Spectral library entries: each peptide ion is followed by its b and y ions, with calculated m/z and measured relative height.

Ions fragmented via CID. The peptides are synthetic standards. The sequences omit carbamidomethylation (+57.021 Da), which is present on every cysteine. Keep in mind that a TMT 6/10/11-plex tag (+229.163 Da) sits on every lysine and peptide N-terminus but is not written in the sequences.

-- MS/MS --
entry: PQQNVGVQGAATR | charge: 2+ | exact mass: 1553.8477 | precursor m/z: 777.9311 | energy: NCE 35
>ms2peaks
	pico m/z 276.167, int. 5 <y2+>
	pico m/z 327.223, int. 1 <b1+>
	pico m/z 347.204, int. 6 <y3+>
	pico m/z 351.698, int. 1 <y7++>
	pico m/z 380.209, int. 1 <y8++>
	pico m/z 418.241, int. 3 <y4+>
	pico m/z 455.282, int. 24 <b2+>
	pico m/z 475.262, int. 30 <y5+>
	pico m/z 583.340, int. 36 <b3+>
	pico m/z 603.321, int. 27 <y6+>
	pico m/z 614.823, int. 4 <y12++>
	pico m/z 697.383, int. 61 <b4+>
	pico m/z 702.389, int. 19 <y7+>
	pico m/z 759.411, int. 100 <y8+>
	pico m/z 796.451, int. 45 <b5+>
	pico m/z 853.473, int. 46 <b6+>
	pico m/z 858.479, int. 30 <y9+>
	pico m/z 952.541, int. 57 <b7+>
	pico m/z 972.522, int. 60 <y10+>
	pico m/z 1080.600, int. 34 <b8+>
	pico m/z 1100.581, int. 38 <y11+>
	pico m/z 1137.621, int. 15 <b9+>
	pico m/z 1208.658, int. 26 <b10+>
	pico m/z 1228.639, int. 14 <y12+>
	pico m/z 1279.696, int. 14 <b11+>
	pico m/z 1380.743, int. 38 <b12+>

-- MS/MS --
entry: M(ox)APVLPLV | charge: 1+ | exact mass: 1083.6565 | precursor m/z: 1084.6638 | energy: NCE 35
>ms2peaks
	pico m/z 328.223, int. 1 <y3+>
	pico m/z 377.206, int. 4 <b1+>
	pico m/z 448.243, int. 10 <b2+>
	pico m/z 545.295, int. 1 <b3+>
	pico m/z 637.428, int. 5 <y6+>
	pico m/z 644.364, int. 21 <b4+>
	pico m/z 708.465, int. 5 <y7+>
	pico m/z 757.448, int. 100 <b5+>
	pico m/z 854.501, int. 2 <b6+>
	pico m/z 967.585, int. 40 <b7+>

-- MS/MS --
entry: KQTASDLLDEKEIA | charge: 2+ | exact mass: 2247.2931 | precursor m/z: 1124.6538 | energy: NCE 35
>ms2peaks
	pico m/z 587.428, int. 13 <b1+>
	pico m/z 658.403, int. 1 <b8++>
	pico m/z 689.440, int. 14 <y4+>
	pico m/z 715.487, int. 11 <b2+>
	pico m/z 716.890, int. 1 <y11++>
	pico m/z 780.438, int. 1 <b10++>
	pico m/z 816.534, int. 6 <b3+>
	pico m/z 818.482, int. 52 <y5+>
	pico m/z 887.571, int. 9 <b4+>
	pico m/z 933.509, int. 9 <y6+>
	pico m/z 959.067, int. 31 <b11++>
	pico m/z 974.604, int. 6 <b5+>
	pico m/z 1023.588, int. 100 <b12++>
	pico m/z 1046.593, int. 24 <y7+>
	pico m/z 1080.130, int. 72 <b13++>
	pico m/z 1089.630, int. 71 <b6+>
	pico m/z 1159.677, int. 44 <y8+>
	pico m/z 1202.714, int. 6 <b7+>
	pico m/z 1274.704, int. 6 <y9+>
	pico m/z 1315.799, int. 10 <b8+>
	pico m/z 1361.736, int. 8 <y10+>
	pico m/z 1430.826, int. 60 <b9+>
	pico m/z 1432.773, int. 9 <y11+>
	pico m/z 1533.821, int. 6 <y12+>
	pico m/z 1559.868, int. 10 <b10+>
	pico m/z 1661.880, int. 5 <y13+>

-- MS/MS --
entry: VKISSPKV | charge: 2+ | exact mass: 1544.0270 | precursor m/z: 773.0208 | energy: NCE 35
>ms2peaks
	pico m/z 329.239, int. 12 <b1+>
	pico m/z 330.218, int. 2 <y4++>
	pico m/z 443.810, int. 8 <b4++>
	pico m/z 475.344, int. 5 <y2+>
	pico m/z 487.326, int. 2 <b5++>
	pico m/z 535.852, int. 3 <b6++>
	pico m/z 572.397, int. 73 <y3+>
	pico m/z 608.905, int. 52 <y7++>
	pico m/z 659.429, int. 26 <y4+>
	pico m/z 686.497, int. 56 <b2+>
	pico m/z 714.481, int. 100 <b7++>
	pico m/z 746.461, int. 59 <y5+>
	pico m/z 799.581, int. 33 <b3+>
	pico m/z 859.545, int. 31 <y6+>
	pico m/z 886.613, int. 19 <b4+>
	pico m/z 973.645, int. 40 <b5+>
	pico m/z 1070.697, int. 1 <b6+>
	pico m/z 1216.803, int. 34 <y7+>

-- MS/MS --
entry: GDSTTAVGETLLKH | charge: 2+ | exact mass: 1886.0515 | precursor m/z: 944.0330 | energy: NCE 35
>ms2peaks
	pico m/z 402.219, int. 11 <b2+>
	pico m/z 489.251, int. 3 <b3+>
	pico m/z 513.335, int. 8 <y2+>
	pico m/z 513.811, int. 1 <y7++>
	pico m/z 590.298, int. 3 <b4+>
	pico m/z 626.419, int. 4 <y3+>
	pico m/z 691.346, int. 6 <b5+>
	pico m/z 739.503, int. 3 <y4+>
	pico m/z 762.383, int. 16 <b6+>
	pico m/z 840.550, int. 8 <y5+>
	pico m/z 861.452, int. 18 <b7+>
	pico m/z 866.498, int. 100 <b13++>
	pico m/z 918.473, int. 4 <b8+>
	pico m/z 969.593, int. 2 <y6+>
	pico m/z 1026.615, int. 19 <y7+>
	pico m/z 1047.516, int. 9 <b9+>
	pico m/z 1125.683, int. 7 <y8+>
	pico m/z 1148.563, int. 4 <b10+>
	pico m/z 1196.720, int. 5 <y9+>
	pico m/z 1261.647, int. 6 <b11+>
	pico m/z 1297.768, int. 3 <y10+>
	pico m/z 1374.731, int. 10 <b12+>
	pico m/z 1398.815, int. 1 <y11+>
	pico m/z 1485.847, int. 9 <y12+>
	pico m/z 1731.989, int. 4 <b13+>

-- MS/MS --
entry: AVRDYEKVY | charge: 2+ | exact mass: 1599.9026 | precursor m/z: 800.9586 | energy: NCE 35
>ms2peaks
	pico m/z 301.207, int. 6 <b1+>
	pico m/z 400.276, int. 6 <b2+>
	pico m/z 417.737, int. 2 <b5++>
	pico m/z 482.258, int. 2 <b6++>
	pico m/z 556.377, int. 12 <b3+>
	pico m/z 601.324, int. 4 <y7++>
	pico m/z 638.407, int. 46 <y3+>
	pico m/z 650.859, int. 7 <y8++>
	pico m/z 660.887, int. 100 <b7++>
	pico m/z 671.404, int. 49 <b4+>
	pico m/z 710.422, int. 92 <b8++>
	pico m/z 767.450, int. 7 <y4+>
	pico m/z 834.467, int. 5 <b5+>
	pico m/z 930.513, int. 64 <y5+>
	pico m/z 963.510, int. 43 <b6+>
	pico m/z 1045.540, int. 23 <y6+>
	pico m/z 1201.641, int. 2 <y7+>
	pico m/z 1300.710, int. 1 <y8+>